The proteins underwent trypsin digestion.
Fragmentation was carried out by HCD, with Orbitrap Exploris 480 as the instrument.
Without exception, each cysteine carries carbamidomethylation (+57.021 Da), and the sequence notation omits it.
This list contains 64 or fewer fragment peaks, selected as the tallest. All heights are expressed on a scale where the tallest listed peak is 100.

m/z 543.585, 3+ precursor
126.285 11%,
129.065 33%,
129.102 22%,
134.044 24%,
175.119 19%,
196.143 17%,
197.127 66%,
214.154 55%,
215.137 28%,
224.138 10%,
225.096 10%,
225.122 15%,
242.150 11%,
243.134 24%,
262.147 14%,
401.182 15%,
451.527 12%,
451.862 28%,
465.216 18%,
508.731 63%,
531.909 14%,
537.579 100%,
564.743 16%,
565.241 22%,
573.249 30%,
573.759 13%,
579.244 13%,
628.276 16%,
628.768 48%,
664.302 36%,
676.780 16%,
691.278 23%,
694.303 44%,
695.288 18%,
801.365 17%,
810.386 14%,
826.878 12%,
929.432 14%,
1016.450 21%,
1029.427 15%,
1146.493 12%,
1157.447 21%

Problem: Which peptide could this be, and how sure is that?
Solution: {"QINQESGAHCELSR": 0.99}

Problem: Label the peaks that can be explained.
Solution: y1 (175.119) | y2 (262.147) | y5 (664.302) | y6 (801.365) | y6++ (401.182) | y8 (929.432) | y8++ (465.216) | y9 (1016.450) | y9++ (508.731) | y10++ (573.249) | y12++ (694.303) | b2 (242.150) | y10-NH3++ (564.743) | y11-H2O++ (628.276) | y11-NH3++ (628.768) | b2-H2O (224.138) | b2-NH3 (225.122) | b8-H2O (810.386) | a2 (214.154) | prec-H2O+++ (537.579) | internal GA (129.065) | internal EL-CO (215.137) | internal EL (243.134) | y10-NH3++ isotope (565.241)